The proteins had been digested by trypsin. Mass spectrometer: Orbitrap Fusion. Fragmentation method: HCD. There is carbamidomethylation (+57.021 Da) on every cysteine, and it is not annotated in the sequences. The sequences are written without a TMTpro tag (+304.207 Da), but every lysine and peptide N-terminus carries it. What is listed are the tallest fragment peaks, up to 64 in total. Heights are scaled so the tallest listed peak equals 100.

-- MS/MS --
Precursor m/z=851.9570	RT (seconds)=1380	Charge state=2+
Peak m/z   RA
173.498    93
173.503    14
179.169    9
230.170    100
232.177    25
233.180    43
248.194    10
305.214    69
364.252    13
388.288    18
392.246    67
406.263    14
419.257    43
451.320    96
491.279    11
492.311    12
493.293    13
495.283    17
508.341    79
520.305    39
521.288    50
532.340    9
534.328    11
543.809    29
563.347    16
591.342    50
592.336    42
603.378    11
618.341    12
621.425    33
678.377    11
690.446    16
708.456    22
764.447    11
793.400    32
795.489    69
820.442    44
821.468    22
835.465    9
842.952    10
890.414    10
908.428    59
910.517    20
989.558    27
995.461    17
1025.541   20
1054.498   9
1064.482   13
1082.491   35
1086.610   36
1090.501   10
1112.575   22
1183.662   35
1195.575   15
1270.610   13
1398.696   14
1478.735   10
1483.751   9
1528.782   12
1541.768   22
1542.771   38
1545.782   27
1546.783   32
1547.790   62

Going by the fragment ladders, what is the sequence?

Precursor m/z 851.9570 at 2+ works out to 1701.899 Da neutral mass.

y series, C-terminal residue first, counted from water plus a proton (19.018):
y1 451.320: +432.302 = K(+304.21)
y2 508.341: +57.021 = G
y3 621.425: +113.084 = L/I
y4 708.456: +87.031 = S
y5 795.489: +87.033 = S
y6 910.517: +115.028 = D
y7 1025.541: +115.024 = D
y8 1112.575: +87.034 = S
From the end of the y ladder to the whole peptide (MH+): 590.33 = an unassigned stretch

Stepping through the b ions from the N-terminus, beginning from a proton (1.007):
b1 392.246: +391.239 = S with the terminal +304.21
b2 520.305: +128.059 = Q
b3 591.342: +71.037 = A
b4 678.377: +87.035 = S
b5 793.400: +115.023 = D
b6 908.428: +115.028 = D
b7 995.461: +87.033 = S
b8 1082.491: +87.030 = S
b9 1195.575: +113.084 = L/I
Last b -> MH+ - H2O (whole peptide): 489.32 = a gap that may be G + K(+304.21) (this step gives no order)

Sequence matched: SQASDDSSLGK (theoretical mass 1701.903 Da). Note that the steps do not separate L from I.

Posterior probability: 99%
Marked peaks: {"y1": 451.32, "y2": 508.34, "y3": 621.43, "y4": 708.46, "y5": 795.49, "y6": 910.52, "y7": 1025.54, "y8": 1112.58, "b1": 392.25, "b2": 520.31, "b3": 591.34, "b4": 678.38, "b5": 793.40, "b6": 908.43, "b7": 995.46, "b8": 1082.49, "b9": 1195.58, "y4-H2O": 690.45, "b6-H2O": 890.41, "b8-H2O": 1064.48, "a1": 364.25, "a2": 492.31, "a3": 563.35, "a8": 1054.50, "parent-H2O²⁺": 842.95, "tag ion": 305.21}